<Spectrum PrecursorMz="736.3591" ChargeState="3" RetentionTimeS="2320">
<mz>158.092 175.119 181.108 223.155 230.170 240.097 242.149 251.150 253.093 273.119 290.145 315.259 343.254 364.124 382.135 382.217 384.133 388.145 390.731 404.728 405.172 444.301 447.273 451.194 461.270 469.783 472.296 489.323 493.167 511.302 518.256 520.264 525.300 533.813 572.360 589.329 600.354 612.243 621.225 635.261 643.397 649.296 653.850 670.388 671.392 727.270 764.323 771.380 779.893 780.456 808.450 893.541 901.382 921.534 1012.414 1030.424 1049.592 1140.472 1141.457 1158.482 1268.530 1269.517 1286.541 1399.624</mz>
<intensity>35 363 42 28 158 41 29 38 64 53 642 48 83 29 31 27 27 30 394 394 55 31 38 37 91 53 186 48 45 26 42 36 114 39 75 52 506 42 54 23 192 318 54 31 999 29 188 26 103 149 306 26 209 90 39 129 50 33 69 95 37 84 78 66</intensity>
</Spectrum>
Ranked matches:
#1 (tmt)-LEQAHLQQEHDMLDDR (secure)
Modified residues: a TMT 6/10/11-plex tag on the N-terminus; Elemental formula: C89[13C]4H148N27[15N]O32S; Precursor error: -3.8 ppm; Matched intensity: 87%; Backbone bonds with an ion: 15 of 15; Protein: LD27581p (Syx13, Q9VU45); Position in protein: 178-193; Taxon: Drosophila melanogaster; Precursor neutral mass: 2206.055 Da; Residues whose order the peaks leave open: none
Fragment assignments: 158.092 -> y1-NH3, 175.119 -> y1, 223.155 -> internal-HL-CO, 230.170 -> tag ion, 242.149 -> internal-LQ, 251.150 -> internal-HL, 253.093 -> internal-HD, 273.119 -> y2-NH3, 290.145 -> y2, 315.259 -> a1, 343.254 -> b1, 364.124 -> internal-EHD-H2O, 382.135 -> internal-EHD, 384.133 -> internal-HDM, 388.145 -> y3-NH3, 404.728 -> b5^2, 405.172 -> y3, 444.301 -> a2, 451.194 -> y7^2, 461.270 -> b6^2, 472.296 -> b2, 518.256 -> y4, 525.300 -> b7^2, 572.360 -> a3, 589.329 -> b8^2, 600.354 -> b3, 635.261 -> y10-NH3^2, 643.397 -> a4, 649.296 -> y5, 653.850 -> b9^2, 671.392 -> b4, 764.323 -> y6, 771.380 -> b11-NH3^2, 779.893 -> b11^2, 780.456 -> a5, 808.450 -> b5, 893.541 -> a6, 901.382 -> y7, 921.534 -> b6, 1012.414 -> y8-H2O, 1030.424 -> y8, 1049.592 -> b7, 1140.472 -> y9-H2O, 1141.457 -> y9-NH3, 1158.482 -> y9, 1268.530 -> y10-H2O, 1269.517 -> y10-NH3, 1286.541 -> y10, 1399.624 -> y11

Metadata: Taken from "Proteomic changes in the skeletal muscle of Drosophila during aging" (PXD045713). The origin of the sample is Drosophila melanogaster. Experimental condition: run type: fraction series; strain: w1118; material: thorax (skeletal muscle), male; mixed conditions: age 1 week and 8 weeks; fraction: 2. Proteolytic enzyme: trypsin. Fragmentation by HCD; spectra measured on Orbitrap Fusion.